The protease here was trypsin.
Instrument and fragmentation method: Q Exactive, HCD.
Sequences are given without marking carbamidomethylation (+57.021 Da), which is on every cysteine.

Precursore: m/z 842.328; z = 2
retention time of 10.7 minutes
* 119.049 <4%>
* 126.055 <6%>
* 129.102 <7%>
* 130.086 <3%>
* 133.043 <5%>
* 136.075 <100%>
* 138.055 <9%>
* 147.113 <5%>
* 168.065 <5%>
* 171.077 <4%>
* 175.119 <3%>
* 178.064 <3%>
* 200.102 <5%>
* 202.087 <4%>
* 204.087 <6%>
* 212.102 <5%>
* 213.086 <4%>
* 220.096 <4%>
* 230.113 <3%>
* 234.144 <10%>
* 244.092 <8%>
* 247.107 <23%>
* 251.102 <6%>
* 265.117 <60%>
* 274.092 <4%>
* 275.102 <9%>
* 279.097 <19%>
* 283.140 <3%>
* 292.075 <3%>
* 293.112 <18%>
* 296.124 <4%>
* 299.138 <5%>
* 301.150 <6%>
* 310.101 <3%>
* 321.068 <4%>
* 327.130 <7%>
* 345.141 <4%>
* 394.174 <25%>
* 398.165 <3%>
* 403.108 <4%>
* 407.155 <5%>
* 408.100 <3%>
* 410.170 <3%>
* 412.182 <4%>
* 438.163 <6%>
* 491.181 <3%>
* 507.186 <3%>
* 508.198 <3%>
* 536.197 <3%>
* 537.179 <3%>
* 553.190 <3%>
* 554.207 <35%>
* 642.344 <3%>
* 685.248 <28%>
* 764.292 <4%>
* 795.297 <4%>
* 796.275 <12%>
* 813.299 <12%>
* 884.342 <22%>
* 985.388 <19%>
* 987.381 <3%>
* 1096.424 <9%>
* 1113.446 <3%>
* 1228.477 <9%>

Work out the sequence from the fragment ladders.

Given a precursor m/z of 842.328 and a charge of 2+, the neutral mass equals 1682.641 Da.

Starting from water plus a proton (19.018), the y series reads from the C-terminus:
y1 147.113: +128.095 = K
y2 234.144: +87.031 = S
y3 394.174: +160.030 = C(+57.02)
y4 554.207: +160.033 = C(+57.02)
y5 685.248: +131.041 = M
y6 813.299: +128.051 = Q
y7 884.342: +71.043 = A
y8 985.388: +101.046 = T
y9 1113.446: +128.058 = Q
y10 1228.477: +115.031 = D
Subtracting the last y ion from MH+: 455.17 = a stretch that the mass alone does not identify

These singly charged ions give only part of the sequence: [gap 455.17]DQTAQMCCSK.

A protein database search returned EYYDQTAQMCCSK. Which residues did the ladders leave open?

EYY accounts for the 455.17 gap (calc. 455.169).
Whole peptide: calculated 1682.637 Da, measured 1682.641.

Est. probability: 0.99
Peaks accounted for: 147.113 is y1, 234.144 is y2, 394.174 is y3, 554.207 is y4, 685.248 is y5, 813.299 is y6, 407.155 is y6(2+), 884.342 is y7, 985.388 is y8, 1113.446 is y9, 1228.477 is y10, 293.112 is b2, 129.102 is y1-H2O, 130.086 is y1-NH3, 536.197 is y4-H2O, 537.179 is y4-NH3, 795.297 is y6-H2O, 796.275 is y6-NH3, 1096.424 is y9-NH3, 275.102 is b2-H2O, 438.163 is b3-H2O, 553.190 is b4-H2O, 265.117 is a2, 200.102 is internal AQ, 212.102 is internal QT-H2O, 230.113 is internal QT, 244.092 is internal DQ, 251.102 is internal YD-CO, 279.097 is internal YD, 283.140 is internal QTA-H2O, 292.075 is internal MC, 301.150 is internal QTA, 321.068 is internal CC, 327.130 is internal DQT-H2O, 345.141 is internal DQT, 408.100 is internal CCS, 133.043 is immonium C(cam), 136.075 is immonium Y